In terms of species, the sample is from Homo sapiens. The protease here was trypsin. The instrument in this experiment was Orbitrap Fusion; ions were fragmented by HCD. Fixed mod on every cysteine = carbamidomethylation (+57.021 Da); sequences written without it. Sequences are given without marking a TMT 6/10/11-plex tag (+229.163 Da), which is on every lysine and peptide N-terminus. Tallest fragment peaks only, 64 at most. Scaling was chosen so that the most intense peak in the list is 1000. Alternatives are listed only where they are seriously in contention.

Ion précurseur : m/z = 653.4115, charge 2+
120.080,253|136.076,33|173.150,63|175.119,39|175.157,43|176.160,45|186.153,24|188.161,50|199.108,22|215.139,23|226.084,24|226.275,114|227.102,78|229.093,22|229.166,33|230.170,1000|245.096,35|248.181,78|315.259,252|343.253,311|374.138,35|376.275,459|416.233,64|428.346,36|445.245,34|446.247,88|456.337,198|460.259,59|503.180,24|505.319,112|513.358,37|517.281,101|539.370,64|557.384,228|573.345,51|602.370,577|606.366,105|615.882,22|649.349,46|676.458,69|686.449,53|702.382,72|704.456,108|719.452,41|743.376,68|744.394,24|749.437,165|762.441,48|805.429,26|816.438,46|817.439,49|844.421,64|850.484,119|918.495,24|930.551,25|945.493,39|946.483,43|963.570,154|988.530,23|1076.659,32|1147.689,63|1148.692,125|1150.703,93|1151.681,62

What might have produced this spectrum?
ILTFPEK
Reliability: 0.99
Lower-ranked matches: none in contention

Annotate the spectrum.
immonium F 120.080, int. PE-CO 199.108, int. LT 215.139, int. PE 227.102, intact tag 230.170, a1 315.259, b1 343.253, y1 376.275, a2 428.346, b2 456.337, y2 505.319, b3-H2O 539.370, b3 557.384, y3 602.370, a4 676.458, b4-H2O 686.449, b4 704.456, y4 749.437, y5 850.484, b6 930.551, y6 963.570

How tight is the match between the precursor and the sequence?
The calculated m/z comes out at 653.4128, for an error of -1.9 ppm.